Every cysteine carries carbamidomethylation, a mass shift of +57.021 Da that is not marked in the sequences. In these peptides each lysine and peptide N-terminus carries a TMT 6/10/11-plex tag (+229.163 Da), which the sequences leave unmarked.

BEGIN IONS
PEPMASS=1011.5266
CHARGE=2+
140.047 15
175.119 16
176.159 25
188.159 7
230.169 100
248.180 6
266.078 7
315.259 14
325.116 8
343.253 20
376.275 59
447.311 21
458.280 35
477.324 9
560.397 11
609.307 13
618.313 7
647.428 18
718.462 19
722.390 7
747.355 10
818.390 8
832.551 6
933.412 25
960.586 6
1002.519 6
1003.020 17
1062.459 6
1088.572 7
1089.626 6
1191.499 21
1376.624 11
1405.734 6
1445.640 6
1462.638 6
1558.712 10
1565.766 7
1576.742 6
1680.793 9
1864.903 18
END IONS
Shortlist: {"IDCEADEEIASLAK": "very high, 99%"}
Elemental formula: C80[13C]8H146N18[15N]2O31S
Error: -0.3 ppm
Bond coverage: 13 of 13
From protein: Asteroid domain-containing protein (NEMVEDRAFT_v1g223271, A7T769)
Residues: 131-144
Taxon: Nematostella vectensis
Order taken from the database: none
Peak annotations: 230.17 intact tag; 315.26 a1; 343.25 b1; 376.28 y1; 447.31 y2; 458.28 b2; 560.40 y3; 618.31 b3; 647.43 y4; 718.46 y5; 747.36 b4; 818.39 b5; 933.41 b6; 960.59 y7; 1002.52 precursor-H2O²⁺; 1003.02 precursor-NH3²⁺; 1062.46 b7; 1089.63 y8; 1191.50 b8; 1462.64 b11

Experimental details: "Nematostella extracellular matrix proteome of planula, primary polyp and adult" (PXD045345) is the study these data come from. Species sampled: Nematostella vectensis. Sample conditions: material: decellularized mesoglea (extracellular matrix). Protein digestion was performed with trypsin. Spectra from Q Exactive.